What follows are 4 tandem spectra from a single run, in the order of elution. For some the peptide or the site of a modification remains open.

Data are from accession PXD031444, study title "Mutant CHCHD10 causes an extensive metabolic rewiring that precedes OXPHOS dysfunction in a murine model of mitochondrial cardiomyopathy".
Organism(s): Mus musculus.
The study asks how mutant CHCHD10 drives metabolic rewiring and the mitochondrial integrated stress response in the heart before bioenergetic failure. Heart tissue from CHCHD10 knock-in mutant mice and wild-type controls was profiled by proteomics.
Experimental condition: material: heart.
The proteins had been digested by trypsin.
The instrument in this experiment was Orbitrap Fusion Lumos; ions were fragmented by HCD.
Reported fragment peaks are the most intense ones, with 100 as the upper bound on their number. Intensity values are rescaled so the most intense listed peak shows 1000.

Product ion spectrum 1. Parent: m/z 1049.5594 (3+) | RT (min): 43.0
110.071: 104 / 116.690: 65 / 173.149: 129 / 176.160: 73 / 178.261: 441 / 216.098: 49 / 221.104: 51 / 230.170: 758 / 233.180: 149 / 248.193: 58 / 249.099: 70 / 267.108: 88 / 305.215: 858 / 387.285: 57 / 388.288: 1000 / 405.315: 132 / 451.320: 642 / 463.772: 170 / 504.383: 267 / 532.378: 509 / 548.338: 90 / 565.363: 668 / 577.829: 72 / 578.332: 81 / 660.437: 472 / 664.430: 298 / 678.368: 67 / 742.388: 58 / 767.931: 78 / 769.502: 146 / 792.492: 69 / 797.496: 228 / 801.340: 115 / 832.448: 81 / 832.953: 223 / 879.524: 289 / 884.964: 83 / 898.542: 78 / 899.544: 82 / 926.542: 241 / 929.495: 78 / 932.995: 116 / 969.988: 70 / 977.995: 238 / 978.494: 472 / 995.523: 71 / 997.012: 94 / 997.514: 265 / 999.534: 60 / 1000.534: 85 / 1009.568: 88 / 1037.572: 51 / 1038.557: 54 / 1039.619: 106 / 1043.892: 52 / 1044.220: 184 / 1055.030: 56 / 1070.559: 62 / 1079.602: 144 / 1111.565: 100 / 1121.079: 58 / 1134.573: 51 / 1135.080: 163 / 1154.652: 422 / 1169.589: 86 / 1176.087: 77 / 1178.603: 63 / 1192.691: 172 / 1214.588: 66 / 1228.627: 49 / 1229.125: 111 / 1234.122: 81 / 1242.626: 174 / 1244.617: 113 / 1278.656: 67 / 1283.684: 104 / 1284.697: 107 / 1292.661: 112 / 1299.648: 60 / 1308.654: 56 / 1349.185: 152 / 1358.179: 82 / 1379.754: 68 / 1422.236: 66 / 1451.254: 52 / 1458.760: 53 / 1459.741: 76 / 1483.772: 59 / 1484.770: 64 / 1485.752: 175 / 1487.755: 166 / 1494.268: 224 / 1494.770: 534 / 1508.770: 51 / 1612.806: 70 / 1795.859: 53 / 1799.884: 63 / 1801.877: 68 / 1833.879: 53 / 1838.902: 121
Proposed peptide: K(tmtpro)VQHELDEAEERADIAESQVNK(tmtpro) (prob. 0.95)
Peak annotations:
  110.071 immonium H
  305.215 cleaved tag
  405.315 a1
  451.320 y1
  463.772 b5++
  504.383 a2
  532.378 b2
  548.338 y2-NH3
  565.363 y2
  577.829 b7++
  578.332 b7++ isotope
  660.437 b3
  664.430 y3
  742.388 b10++
  767.931 y11++
  769.502 a4
  792.492 y4
  797.496 b4
  832.448 y12++
  879.524 y5
  884.964 b12++
  898.542 a5
  899.544 a5 isotope
  926.542 b5
  977.995 b14++
  978.494 b14++ isotope
  997.012 y15++
  1039.619 b6
  1043.892 precursor-NH3+++
  1044.220 precursor-NH3+++ isotope
  1079.602 y7
  1134.573 b17++
  1154.652 b7
  1169.589 b18-NH3++
  1192.691 y8
  1283.684 b8
  1284.697 b8 isotope
  1299.648 y20-NH3++
  1349.185 y21-NH3++
  1483.772 b10
  1484.770 b10 isotope
  1612.806 b11

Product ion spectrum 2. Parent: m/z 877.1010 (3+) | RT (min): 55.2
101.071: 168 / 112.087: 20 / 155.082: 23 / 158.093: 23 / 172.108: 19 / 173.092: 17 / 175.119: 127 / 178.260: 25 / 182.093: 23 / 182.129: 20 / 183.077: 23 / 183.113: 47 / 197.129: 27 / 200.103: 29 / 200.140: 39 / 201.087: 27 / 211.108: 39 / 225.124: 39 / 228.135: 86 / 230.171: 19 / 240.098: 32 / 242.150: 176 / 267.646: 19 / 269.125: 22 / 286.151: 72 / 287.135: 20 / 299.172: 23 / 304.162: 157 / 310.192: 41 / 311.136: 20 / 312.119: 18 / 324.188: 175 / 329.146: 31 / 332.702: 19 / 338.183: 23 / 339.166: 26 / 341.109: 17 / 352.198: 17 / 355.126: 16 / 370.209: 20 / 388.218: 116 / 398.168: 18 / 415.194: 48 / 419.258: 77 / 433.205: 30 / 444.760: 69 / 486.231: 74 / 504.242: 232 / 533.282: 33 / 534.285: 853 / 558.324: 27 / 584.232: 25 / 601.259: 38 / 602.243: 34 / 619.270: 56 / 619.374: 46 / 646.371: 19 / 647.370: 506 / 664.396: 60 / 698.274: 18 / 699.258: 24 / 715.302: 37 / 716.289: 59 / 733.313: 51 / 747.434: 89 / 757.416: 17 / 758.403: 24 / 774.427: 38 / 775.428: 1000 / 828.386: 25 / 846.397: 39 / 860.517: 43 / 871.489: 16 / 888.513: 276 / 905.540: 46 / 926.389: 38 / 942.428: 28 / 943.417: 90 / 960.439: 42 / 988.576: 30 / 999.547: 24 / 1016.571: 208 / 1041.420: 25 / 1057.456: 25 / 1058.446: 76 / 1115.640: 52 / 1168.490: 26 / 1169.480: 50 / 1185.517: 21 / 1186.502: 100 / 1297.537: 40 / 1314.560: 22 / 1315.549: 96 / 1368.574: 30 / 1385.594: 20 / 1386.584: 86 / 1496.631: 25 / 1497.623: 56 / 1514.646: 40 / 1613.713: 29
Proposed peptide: no confident match

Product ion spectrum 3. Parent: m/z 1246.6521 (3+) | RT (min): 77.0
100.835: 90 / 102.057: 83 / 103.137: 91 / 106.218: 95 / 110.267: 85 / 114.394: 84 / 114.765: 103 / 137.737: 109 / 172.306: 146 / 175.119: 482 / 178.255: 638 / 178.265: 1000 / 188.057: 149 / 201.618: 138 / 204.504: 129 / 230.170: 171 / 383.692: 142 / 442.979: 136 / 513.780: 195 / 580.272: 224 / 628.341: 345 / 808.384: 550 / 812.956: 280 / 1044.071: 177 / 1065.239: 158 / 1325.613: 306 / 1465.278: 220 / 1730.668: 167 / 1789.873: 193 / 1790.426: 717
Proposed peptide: (tmtpro)-C(cam)DIDIRK(tmtpro)DLYANNVLSGGTTMYPGIADR picked at isotope +1 (prob. 0.60) or another sequence or form (prob. 0.40)
Peak annotations:
  175.119 y1
  580.272 b2
  628.341 y6
  808.384 b4
  812.956 b8++
  1325.613 y13
  1465.278 y24++

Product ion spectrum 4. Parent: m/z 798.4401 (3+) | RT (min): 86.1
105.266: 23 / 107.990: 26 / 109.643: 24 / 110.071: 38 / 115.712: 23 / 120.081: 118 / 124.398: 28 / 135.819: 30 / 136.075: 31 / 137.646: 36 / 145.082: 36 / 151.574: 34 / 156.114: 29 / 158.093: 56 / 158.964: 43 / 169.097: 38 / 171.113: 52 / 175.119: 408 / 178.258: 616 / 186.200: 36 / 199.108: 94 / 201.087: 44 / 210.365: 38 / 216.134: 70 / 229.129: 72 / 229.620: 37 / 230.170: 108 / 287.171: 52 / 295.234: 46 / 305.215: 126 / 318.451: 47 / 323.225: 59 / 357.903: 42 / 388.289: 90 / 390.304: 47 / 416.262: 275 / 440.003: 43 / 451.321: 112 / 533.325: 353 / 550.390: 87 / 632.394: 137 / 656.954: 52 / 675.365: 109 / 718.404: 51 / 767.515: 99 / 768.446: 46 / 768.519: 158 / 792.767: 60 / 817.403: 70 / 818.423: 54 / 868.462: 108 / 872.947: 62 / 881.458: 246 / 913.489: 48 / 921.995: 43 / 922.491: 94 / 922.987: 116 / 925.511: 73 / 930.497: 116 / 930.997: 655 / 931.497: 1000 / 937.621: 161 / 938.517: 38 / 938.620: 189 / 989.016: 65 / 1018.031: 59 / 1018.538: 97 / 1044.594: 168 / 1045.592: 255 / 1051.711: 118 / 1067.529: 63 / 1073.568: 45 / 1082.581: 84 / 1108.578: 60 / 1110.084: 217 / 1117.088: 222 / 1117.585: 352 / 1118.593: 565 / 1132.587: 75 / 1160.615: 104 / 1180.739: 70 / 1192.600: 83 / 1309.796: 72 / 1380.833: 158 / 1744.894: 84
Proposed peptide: (tmtpro)-IDVPAN(deam)RYDLLC(cam)LEGLAR (prob. 0.85) or another sequence or form (prob. 0.15)
Peak annotations:
  136.075 immonium Y
  158.093 y1-NH3
  169.097 internal-PA
  171.113 internal-GL
  175.119 y1
  229.129 y2-NH3
  305.215 cleaved tag
  390.304 a1
  416.262 y4
  533.325 b2
  632.394 b3
  675.365 b9++
  792.767 precursor-NH3+++
  818.423 y7
  868.462 b12++
  872.947 y15-NH3++
  881.458 y15++
  913.489 y8-H2O
  921.995 y16-H2O++
  922.491 y16-H2O++ isotope
  922.987 y16-H2O++ 2nd isotope
  930.997 y16++
  931.497 y8
  1018.031 b15++
  1018.538 b15++ isotope
  1044.594 y9
  1110.084 b17++
  1744.894 y15-NH3